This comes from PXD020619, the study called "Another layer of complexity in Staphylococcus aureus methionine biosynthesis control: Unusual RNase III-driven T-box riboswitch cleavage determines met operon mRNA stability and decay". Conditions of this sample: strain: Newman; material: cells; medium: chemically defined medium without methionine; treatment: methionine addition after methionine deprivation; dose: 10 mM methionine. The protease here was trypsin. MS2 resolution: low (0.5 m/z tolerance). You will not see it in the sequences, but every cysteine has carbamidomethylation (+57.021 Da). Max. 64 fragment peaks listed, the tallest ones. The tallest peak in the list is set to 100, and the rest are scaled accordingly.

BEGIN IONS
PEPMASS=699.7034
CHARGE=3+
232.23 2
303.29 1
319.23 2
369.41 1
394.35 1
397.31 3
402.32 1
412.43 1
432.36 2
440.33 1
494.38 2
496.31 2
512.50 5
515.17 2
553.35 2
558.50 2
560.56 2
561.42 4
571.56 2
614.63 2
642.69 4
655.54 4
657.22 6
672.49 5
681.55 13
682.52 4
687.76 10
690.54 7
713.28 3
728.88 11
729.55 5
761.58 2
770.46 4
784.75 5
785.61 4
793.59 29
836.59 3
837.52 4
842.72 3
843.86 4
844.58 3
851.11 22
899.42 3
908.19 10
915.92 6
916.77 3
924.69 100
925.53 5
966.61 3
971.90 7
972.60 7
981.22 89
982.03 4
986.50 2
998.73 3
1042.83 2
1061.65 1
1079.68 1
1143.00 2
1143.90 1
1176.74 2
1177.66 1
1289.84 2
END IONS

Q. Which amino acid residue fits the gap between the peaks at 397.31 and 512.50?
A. Spacing 115.19 -> aspartate (D), residue mass 115.03.

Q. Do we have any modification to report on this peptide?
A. Yes, a heavy SILAC label on K1, a heavy SILAC label on R7 and a heavy SILAC label on K16.

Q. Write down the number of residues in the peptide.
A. 16 residues.

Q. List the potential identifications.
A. K[Label:13C(6)15N(2)]LFDEFR[Label:13C(6)15N(4)]ETQINFQQK[Label:13C(6)15N(2)] (99%)

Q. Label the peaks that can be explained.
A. 558.50 y4; 672.49 y5; 728.88 y11++; 793.59 y12++; 851.11 y13++; 924.69 y14++; 981.22 y15++; 397.31 b3; 512.50 b4; 657.22 b10++; 908.19 b14++; 494.38 b4-H2O

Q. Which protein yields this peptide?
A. UPF0342 protein NWMN_1737 (NWMN_1737, A6QI27), residues 40 to 55.

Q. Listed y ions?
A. y4, y5, y11, y12, y13, y14 and y15.